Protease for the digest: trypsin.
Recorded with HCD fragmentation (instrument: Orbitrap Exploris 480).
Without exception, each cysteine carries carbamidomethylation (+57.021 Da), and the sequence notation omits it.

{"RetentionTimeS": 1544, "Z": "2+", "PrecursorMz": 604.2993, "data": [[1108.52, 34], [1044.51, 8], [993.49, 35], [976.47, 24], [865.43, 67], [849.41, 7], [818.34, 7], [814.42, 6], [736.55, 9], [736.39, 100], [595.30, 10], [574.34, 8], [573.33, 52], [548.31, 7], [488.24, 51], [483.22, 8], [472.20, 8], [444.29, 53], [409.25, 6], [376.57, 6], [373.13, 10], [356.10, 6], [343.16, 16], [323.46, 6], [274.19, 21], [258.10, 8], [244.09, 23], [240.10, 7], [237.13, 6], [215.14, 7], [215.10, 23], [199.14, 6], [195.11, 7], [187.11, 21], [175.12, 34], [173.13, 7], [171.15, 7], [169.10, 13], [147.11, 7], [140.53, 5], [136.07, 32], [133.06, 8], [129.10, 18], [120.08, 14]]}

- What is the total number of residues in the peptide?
  Its length is 10 residues.

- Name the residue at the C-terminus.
  Arginine, symbol R.

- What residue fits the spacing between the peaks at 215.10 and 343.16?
  The gap amounts to 128.06; the matching residue is glutamine (Q) at residue mass 128.06.

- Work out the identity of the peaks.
  136.07,immonium Y
175.12,y1
187.11,a2
215.10,b2
240.10,internal QE-H2O
244.09,internal DQ
258.10,internal QE
274.19,y2
343.16,b3
373.13,internal DQE
444.29,y4
472.20,b4
488.24,y8-H2O^2+
573.33,y5
736.39,y6
865.43,y7
976.47,y8-NH3
993.49,y8
1108.52,y9

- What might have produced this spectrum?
  VDQEYEGIVR
Posterior probability: 99%
Alternatives: none close

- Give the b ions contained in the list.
  b2, b3 and b4.